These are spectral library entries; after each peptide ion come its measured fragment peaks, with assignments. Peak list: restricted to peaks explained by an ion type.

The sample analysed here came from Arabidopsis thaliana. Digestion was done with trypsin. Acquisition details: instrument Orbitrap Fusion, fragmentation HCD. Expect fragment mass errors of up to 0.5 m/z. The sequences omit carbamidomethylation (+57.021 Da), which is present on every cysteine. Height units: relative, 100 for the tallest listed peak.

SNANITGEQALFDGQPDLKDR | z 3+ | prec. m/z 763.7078
175.15 [33] "y1"
201.98 [100] "b2"
369.98 [35] "b4-NH3"
372.31 [17] "y6++"
387.05 [36] "b4"
418.14 [19] "y3"
464.95 [16] "y8++"
522.24 [26] "y9++"
531.05 [47] "y4"
532.05 [18] "y4 iso1"
584.27 [29] "b6-NH3"
595.65 [41] "y10++"
601.22 [18] "b6"
743.33 [64] "y6"
744.40 [32] "y6 iso1"
928.48 [97] "y8"
929.57 [24] "y8 iso1"
1190.50 [66] "y10"
1191.41 [55] "y10 iso1"
1303.59 [33] "y11"
1374.65 [24] "y12"
Posterior probability: 0.99

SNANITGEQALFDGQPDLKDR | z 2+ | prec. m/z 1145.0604
175.13 [43] "y1"
202.05 [55] "b2"
255.09 [12] "b3-H2O"
273.10 [27] "b3"
290.13 [11] "y2"
359.08 [13] "a4"
369.06 [9] "b4-H2O"
370.08 [22] "b4-NH3"
387.15 [47] "b4"
418.09 [13] "y3"
500.29 [20] "b5"
531.31 [77] "y4"
532.26 [11] "y4 iso1"
584.20 [10] "b6-NH3"
646.24 [11] "y5"
743.41 [56] "y6"
744.41 [9] "y6 iso1"
928.54 [100] "y8"
929.47 [36] "y8 iso1"
1043.36 [10] "y9"
1190.44 [24] "y10"
1191.45 [23] "y10 iso1"
1303.60 [23] "y11"
1304.77 [14] "y11 iso1"
1374.65 [20] "y12"
1375.63 [17] "y12 iso1"
1688.73 [20] "y15"
1789.85 [24] "y16"
1790.78 [23] "y16 iso1"
Posterior probability: 0.99